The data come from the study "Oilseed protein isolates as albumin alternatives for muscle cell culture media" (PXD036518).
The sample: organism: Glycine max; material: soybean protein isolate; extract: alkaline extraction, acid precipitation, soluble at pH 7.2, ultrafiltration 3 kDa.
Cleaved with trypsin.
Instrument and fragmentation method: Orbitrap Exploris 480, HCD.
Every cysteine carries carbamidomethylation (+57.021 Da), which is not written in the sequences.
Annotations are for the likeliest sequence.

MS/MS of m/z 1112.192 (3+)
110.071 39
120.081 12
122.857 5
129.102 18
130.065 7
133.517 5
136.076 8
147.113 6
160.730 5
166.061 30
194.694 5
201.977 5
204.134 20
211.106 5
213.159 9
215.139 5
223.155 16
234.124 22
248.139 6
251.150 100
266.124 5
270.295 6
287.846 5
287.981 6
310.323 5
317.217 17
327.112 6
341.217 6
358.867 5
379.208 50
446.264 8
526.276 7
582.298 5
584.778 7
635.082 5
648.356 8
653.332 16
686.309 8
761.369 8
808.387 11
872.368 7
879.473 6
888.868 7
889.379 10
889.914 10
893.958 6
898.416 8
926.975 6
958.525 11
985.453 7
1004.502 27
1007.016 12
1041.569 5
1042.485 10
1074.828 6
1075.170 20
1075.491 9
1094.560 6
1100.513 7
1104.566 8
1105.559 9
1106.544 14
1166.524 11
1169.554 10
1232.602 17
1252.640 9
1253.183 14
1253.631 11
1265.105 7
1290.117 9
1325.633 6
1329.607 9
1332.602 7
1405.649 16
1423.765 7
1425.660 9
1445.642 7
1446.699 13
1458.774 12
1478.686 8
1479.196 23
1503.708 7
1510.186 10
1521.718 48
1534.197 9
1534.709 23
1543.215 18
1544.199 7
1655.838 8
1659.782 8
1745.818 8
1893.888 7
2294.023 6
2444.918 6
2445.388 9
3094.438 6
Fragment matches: 147.11 y1 +K; 204.13 y2 +G; 317.22 y3 +L; 446.26 y4 +E; 648.36 y6 +TT; 808.39 y7 +C; 1004.50 y9 +PV; 1105.56 y10 +T; 1252.64 y11 +F; 1521.72 y14 +PGD; 761.37 y14(2+); 1745.82 y16 +SH; 1478.69 y26(2+); 251.15 b2 +LH; 379.21 b3 +Q; 526.28 b4 +F; 686.31 b5 +C; 872.37 b7 +AD; 1329.61 b11; 129.10 y1-H2O; 1503.71 y14-H2O; 1534.20 y27-NH3(2+); 1425.66 b12-NH3; 1659.78 b14-NH3; 898.42 b15-H2O(2+); 1893.89 b16-NH3; 223.16 a2; 215.14 internal TI; 266.12 internal HQ; 110.07 immonium H; 120.08 immonium F; 1479.20 y26(2+) 13C; 1534.71 y27-NH3(2+) 13C
Candidate peptides:
- LHQFCADGWTILFSHPGDFTPVCTTELGK | 0.99
Modifications: only the fixed ones
Monoisotopic mass: 3333.5587 Da
Backbone bonds with an ion: 17 of 28
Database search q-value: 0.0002